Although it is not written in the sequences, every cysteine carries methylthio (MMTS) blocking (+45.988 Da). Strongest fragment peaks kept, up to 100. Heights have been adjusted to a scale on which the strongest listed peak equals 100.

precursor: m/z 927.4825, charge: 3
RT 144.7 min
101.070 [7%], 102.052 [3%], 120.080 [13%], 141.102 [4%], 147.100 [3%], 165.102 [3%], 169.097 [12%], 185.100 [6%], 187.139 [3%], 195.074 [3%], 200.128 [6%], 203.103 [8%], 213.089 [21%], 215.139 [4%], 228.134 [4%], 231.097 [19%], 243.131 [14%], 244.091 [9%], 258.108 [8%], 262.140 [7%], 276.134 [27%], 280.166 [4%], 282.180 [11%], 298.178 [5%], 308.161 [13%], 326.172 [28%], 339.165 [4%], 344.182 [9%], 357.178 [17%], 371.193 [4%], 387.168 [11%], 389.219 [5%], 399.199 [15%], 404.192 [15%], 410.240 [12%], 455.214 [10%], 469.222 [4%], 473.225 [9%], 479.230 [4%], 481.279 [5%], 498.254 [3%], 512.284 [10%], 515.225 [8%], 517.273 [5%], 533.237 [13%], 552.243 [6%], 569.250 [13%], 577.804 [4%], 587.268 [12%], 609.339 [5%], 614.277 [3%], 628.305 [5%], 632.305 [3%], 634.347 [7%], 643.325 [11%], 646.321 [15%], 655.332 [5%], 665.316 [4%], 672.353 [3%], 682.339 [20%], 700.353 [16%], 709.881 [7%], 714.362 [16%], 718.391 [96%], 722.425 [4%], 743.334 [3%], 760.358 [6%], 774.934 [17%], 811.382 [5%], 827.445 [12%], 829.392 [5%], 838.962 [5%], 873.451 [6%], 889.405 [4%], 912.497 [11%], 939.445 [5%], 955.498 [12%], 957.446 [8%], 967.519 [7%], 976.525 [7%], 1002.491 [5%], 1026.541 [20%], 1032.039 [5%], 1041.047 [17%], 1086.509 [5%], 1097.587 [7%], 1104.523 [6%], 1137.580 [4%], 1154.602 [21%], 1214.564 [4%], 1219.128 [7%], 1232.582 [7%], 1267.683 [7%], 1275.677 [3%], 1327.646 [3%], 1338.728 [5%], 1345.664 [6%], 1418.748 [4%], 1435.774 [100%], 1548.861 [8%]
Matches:
1) ETIENIEQFQIPALQAQLAMLHDK (confidence 0.99)
Modifications: none
Elemental formula: C123H198N32O39S
Precursor mass error: +1.5 ppm
Share of listed intensity explained: 82%
Bond coverage: 21 of 23
From protein: KASH domain-containing protein (HPBE_LOCUS4197, A0A3P8AH06)
Organism: Heligmosomoides polygyrus
Observed mass: 2779.426 Da
Residues the ladder does not order: E1-T2, D23-K24
Explained peaks:
m/z 262.140: y2+
m/z 399.199: y3+
m/z 512.284: y4+
m/z 643.325: y5+
m/z 714.362: y6+
m/z 827.445: y7+
m/z 955.498: y8+
m/z 1026.541: y9+
m/z 1154.602: y10+
m/z 577.804: y10++
m/z 1267.683: y11+
m/z 634.347: y11++
m/z 1338.728: y12+
m/z 1435.774: y13+
m/z 718.391: y13++
m/z 1548.861: y14+
m/z 774.934: y14++
m/z 838.962: y15++
m/z 912.497: y16++
m/z 976.525: y17++
m/z 1041.047: y18++
m/z 1097.587: y19++
m/z 1219.128: y21++
m/z 1275.677: y22++
m/z 231.097: b2+
m/z 344.182: b3+
m/z 473.225: b4+
m/z 587.268: b5+
m/z 700.353: b6+
m/z 829.392: b7+
m/z 957.446: b8+
m/z 1104.523: b9+
m/z 1232.582: b10+
m/z 1345.664: b11+
m/z 1137.580: y10-NH3+
m/z 1418.748: y13-NH3+
m/z 709.881: y13-NH3++
m/z 967.519: y17-H2O++
m/z 1032.039: y18-H2O++
m/z 213.089: b2-H2O+
m/z 326.172: b3-H2O+
m/z 455.214: b4-H2O+
m/z 682.339: b6-H2O+
m/z 811.382: b7-H2O+
m/z 939.445: b8-H2O+
m/z 1086.509: b9-H2O+
m/z 1214.564: b10-H2O+
m/z 1327.646: b11-H2O+
m/z 203.103: a2+
m/z 672.353: a6+
m/z 141.102: int(PA-CO)
m/z 169.097: int(PA)
m/z 215.139: int(TI)
m/z 228.134: int(NI)
m/z 244.091: int(EN)
m/z 258.108: int(EQ)
m/z 276.134: int(QF)
m/z 282.180: int(IPA)
m/z 339.165: int(IEN-H2O)
m/z 357.178: int(IEN)
m/z 371.193: int(IEQ)
m/z 389.219: int(FQI)
m/z 404.192: int(QFQ)
m/z 410.240: int(QIPA)
m/z 481.279: int(PALQA)
m/z 533.237: int(EQFQ)
m/z 609.339: int(PALQAQ)
m/z 101.070: imm. Q
m/z 120.080: imm. F

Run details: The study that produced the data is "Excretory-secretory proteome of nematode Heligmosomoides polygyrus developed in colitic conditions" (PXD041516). The material is from Heligmosomoides polygyrus bakeri. L4 larvae collected 6 days post infection, cultured in vitro by sex; excretory-secretory proteins trypsin digested; LC-MS/MS on LTQ Orbitrap Elite (HCD); Mascot search against NCBInr Nematoda. Sample details: material: excretory-secretory products; time: L4 stage (6 days post infection). Digested with trypsin. The measurements were made on LTQ Orbitrap Elite.